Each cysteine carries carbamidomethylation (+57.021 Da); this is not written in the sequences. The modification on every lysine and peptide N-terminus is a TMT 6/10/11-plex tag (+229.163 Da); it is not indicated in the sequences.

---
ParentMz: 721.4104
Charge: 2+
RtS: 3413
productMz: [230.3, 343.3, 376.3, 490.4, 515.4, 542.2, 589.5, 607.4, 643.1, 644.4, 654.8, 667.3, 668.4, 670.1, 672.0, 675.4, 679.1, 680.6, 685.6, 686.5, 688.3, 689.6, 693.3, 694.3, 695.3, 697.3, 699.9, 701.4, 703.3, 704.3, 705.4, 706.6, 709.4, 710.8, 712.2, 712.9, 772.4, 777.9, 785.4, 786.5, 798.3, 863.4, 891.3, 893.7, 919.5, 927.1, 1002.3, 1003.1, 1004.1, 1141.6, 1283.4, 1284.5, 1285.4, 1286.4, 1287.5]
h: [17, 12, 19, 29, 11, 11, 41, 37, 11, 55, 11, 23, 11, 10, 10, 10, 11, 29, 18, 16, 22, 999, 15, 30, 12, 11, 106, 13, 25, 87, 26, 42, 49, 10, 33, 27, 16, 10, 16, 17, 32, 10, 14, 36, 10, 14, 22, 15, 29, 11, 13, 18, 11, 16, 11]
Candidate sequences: {"ATIEQFM(+15.99)K": "90%"}
Theoretical neutral mass: 1440.8052 Da | Source protein: BAG family molecular chaperone regulator 1 (BAG1, Q99933) | Position in protein: 280-287 | Stretches of unproven order: A1-E4, Q5-K8
Fragment assignments: 644.4 (b4)

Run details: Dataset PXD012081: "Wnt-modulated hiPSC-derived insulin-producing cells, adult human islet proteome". The sample is from Homo sapiens. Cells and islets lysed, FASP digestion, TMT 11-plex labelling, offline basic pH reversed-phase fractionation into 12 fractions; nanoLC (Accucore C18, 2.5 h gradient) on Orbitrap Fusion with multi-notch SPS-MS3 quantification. Conditions of this sample: run type: fraction series; material: hiPSC-derived pancreatic endocrine cells and adult pancreatic islets (mixed in TMT pool); extract: basic pH reversed-phase peptide fraction. The protein sample was treated with trypsin for digestion. Spectra were acquired by CID fragmentation; the instrument was Orbitrap Fusion. Expect fragment mass errors of up to 0.5 m/z.